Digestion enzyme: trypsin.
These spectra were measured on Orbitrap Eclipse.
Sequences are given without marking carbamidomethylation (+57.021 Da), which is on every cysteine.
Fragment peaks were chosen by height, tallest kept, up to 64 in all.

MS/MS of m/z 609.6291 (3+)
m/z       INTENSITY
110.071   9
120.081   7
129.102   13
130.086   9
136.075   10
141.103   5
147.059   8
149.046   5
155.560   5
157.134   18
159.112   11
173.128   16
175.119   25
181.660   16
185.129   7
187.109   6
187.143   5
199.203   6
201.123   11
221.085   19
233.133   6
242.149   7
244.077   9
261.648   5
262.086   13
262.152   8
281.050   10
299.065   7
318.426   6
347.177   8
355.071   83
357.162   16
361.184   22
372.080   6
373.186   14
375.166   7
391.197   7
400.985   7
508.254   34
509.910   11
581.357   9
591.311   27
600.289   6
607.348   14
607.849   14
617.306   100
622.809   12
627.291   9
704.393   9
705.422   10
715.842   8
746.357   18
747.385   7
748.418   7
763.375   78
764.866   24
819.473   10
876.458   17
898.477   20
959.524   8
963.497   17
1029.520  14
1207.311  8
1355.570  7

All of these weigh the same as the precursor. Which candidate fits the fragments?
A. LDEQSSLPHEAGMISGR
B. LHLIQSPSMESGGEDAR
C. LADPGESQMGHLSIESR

C

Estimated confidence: confident, 99%
Ions assigned: 591.31 = y5, 175.12 = y1, 898.48 = y8, 157.13 = a2, 1029.52 = y9, 373.19 = y3-H2O, 622.81 = y11++, 509.91 = y14+++, 704.39 = y6, 110.07 = immonium H, 262.15 = y2, 715.84 = y13++, 185.13 = b2, 391.20 = y3